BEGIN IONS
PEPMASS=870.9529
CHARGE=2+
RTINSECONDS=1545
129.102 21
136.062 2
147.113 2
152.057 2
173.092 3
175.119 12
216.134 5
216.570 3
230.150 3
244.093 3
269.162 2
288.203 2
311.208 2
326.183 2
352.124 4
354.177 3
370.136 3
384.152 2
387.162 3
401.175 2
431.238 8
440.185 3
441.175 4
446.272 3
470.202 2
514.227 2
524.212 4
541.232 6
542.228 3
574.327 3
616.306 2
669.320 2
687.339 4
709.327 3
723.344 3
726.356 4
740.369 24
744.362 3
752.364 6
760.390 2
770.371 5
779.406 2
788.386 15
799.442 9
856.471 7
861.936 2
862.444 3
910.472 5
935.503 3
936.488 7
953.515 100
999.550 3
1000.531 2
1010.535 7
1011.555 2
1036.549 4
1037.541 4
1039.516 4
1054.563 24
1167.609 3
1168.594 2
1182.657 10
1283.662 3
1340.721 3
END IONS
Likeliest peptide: ATGGNGTKTPGPGAQSALR
P(correct): 99%
Alternative assignments: none found
Mods: none
Error: -0.1 ppm
Matched intensity: 60%
Bonds covered: 11 of 18
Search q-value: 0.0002
Fragment ions: 173.092 [b(2)], 175.119 [y(1)], 230.150 [internal-TK], 288.203 [y(2)], 354.177 [internal-PGAQ], 384.152 [b(5)-NH3], 401.175 [b(5)], 440.185 [b(6)-H2O], 441.175 [b(6)-NH3], 446.272 [y(4)], 541.232 [b(7)-H2O], 574.327 [y(5)], 687.339 [b(8)], 760.390 [a(9)], 770.371 [b(9)-H2O], 788.386 [b(9)], 799.442 [y(8)], 862.444 [prec-NH3^2+], 935.503 [y(10)-H2O], 936.488 [y(10)-NH3], 953.515 [y(10)], 1036.549 [y(11)-H2O], 1037.541 [y(11)-NH3], 1039.516 [b(12)], 1054.563 [y(11)], 1182.657 [y(12)], 1340.721 [y(14)]

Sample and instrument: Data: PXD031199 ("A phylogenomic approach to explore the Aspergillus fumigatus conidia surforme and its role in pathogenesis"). Experimental condition: material: conidial surface peptides (trypsin shaving); medium: potato dextrose agar. The protease used was trypsin. Measurements were performed with Q Exactive HF as the instrument.